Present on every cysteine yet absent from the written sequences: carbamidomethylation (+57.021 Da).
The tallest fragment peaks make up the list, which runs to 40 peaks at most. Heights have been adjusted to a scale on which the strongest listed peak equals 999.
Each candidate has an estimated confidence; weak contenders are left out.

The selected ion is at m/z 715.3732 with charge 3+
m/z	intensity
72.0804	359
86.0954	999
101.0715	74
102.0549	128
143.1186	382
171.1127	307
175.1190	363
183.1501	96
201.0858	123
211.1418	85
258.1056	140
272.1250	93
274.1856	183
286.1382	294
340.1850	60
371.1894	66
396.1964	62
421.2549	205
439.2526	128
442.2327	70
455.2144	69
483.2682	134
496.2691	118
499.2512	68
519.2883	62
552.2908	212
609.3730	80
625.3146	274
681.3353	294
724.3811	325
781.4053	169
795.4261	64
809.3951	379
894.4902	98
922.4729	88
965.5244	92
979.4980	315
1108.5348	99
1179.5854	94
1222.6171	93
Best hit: VADPIEVGIAAEGLQEMFVR [confident]
Modifications: none; Chemical formula: C95H154N24O30S; Calculated mass: 2143.0983 Da; Precursor mass error: -0.3 ppm; Share of listed intensity explained: 93%; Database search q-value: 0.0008; Precursor neutral mass: 2143.098 Da; Order not shown by the fragments: V1-A2, P4-I5
Fragment ions: 72.0804 [imm(V)] | 86.0954 [imm(L/I)] | 101.0715 [imm(Q)] | 102.0549 [imm(E)] | 143.1186 [a2] | 171.1127 [b2] | 175.1190 [y1] | 183.1501 [PI-CO internal] | 201.0858 [AE internal] | 211.1418 [PI internal] | 258.1056 [QE internal] | 272.1250 [AAE internal] | 274.1856 [y2] | 286.1382 [b3] | 340.1850 [PIE internal] | 371.1894 [LQE internal] | 396.1964 [y6-H2O^2] | 421.2549 [y3] | 439.2526 [PIEV internal] | 455.2144 [DPIE internal] | 496.2691 [b5] | 552.2908 [y4] | 625.3146 [b6] | 681.3353 [y5] | 724.3811 [b7] | 781.4053 [b8] | 809.3951 [y6] | 894.4902 [b9] | 922.4729 [y7] | 965.5244 [b10] | 979.4980 [y8] | 1108.5348 [y9] | 1179.5854 [y10] | 1222.6171 [b13]

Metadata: Digestion enzyme: trypsin. Tandem mass spectra were obtained by CID.